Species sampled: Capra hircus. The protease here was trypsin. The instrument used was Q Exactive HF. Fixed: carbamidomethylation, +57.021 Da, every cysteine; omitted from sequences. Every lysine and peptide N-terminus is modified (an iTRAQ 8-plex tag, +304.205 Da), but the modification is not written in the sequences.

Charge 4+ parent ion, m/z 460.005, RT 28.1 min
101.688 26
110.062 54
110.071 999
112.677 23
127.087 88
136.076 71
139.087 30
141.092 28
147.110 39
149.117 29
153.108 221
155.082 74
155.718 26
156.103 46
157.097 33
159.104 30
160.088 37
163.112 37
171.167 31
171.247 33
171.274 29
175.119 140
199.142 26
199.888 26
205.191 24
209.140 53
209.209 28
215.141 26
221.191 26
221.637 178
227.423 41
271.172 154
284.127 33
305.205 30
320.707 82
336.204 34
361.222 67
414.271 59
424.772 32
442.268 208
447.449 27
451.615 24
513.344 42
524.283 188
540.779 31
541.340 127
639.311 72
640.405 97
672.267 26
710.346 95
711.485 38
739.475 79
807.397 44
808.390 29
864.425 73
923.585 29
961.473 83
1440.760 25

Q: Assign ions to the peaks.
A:
| m/z | ion |
|---|---|
| 175.119 | y1 +R |
| 361.222 | y3 +SV |
| 524.283 | y4 +Y |
| 639.311 | y5 +D |
| 710.346 | y6 +A |
| 807.397 | y7 +P |
| 864.425 | y8 +G |
| 961.473 | y9 +P |
| 442.268 | b1 +H |
| 221.637 | b1++ |
| 541.340 | b2 +V |
| 271.172 | b2++ |
| 640.405 | b3 +V |
| 320.707 | b3++ |
| 739.475 | b4 +V |
| 414.271 | a1 |
| 513.344 | a2 |
| 711.485 | a4 |
| 127.087 | int. PG-CO |
| 155.082 | int. PG |
| 199.142 | int. VV |
| 336.204 | int. VVH |
| 110.071 | imm H |
| 136.076 | imm Y |

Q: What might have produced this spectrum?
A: HVVVHPGPADYSVR 0.99

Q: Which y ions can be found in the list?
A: y1, y3, y4, y5, y6, y7, y8 and y9.

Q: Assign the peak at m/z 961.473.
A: m/z 961.473 = y9; the last 9 residues (PGPADYSVR), charge 1+.